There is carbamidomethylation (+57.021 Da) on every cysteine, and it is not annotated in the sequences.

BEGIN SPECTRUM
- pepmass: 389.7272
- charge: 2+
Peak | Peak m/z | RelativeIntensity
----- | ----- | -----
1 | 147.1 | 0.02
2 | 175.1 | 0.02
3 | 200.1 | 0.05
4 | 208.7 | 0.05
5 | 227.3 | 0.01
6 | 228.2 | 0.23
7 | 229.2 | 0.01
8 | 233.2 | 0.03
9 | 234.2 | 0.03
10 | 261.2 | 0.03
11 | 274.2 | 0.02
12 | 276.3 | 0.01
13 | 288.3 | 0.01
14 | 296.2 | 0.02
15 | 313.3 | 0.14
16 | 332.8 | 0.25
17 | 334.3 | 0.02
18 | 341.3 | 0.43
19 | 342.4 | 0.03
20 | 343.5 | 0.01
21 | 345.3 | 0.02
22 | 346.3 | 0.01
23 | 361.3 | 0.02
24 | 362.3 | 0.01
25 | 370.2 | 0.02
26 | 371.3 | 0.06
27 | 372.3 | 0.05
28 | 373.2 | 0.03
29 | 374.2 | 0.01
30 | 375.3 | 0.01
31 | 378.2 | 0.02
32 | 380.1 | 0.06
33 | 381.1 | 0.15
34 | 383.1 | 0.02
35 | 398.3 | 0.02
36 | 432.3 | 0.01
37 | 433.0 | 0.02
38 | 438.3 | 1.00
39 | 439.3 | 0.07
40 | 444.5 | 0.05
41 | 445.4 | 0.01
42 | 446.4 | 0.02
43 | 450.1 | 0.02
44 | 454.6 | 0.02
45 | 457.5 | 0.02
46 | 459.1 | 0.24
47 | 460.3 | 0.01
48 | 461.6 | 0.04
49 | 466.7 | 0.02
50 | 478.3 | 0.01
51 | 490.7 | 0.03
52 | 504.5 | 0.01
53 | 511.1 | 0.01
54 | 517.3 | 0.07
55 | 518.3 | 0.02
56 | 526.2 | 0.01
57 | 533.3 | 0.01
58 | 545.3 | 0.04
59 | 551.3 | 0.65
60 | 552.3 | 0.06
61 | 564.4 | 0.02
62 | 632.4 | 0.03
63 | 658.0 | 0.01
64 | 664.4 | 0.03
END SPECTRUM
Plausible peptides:
1) GGILGFSK (secure, 99%)
Theoretical neutral mass: 777.4385 Da; Share of listed intensity explained: 67%; Bonds covered: 7 of 7
Labelled peaks: 234.2 (y2), 438.3 (y4), 551.3 (y5), 664.4 (y6), 332.8 (y6^2), 361.3 (y7^2), 228.2 (b3), 341.3 (b4), 398.3 (b5), 545.3 (b6), 632.4 (b7), 200.1 (a3), 313.3 (a4), 439.3 (y4 M+1), 552.3 (y5 M+1)

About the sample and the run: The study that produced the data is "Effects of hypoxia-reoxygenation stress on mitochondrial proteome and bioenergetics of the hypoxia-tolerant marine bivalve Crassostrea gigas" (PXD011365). In terms of species, the sample is from Magallana gigas. Recorded for this sample: material: gill mitochondria; extract: phosphoprotein-enriched mitochondrial proteins. The protease here was trypsin. MS2 resolution: low (0.5 m/z tolerance).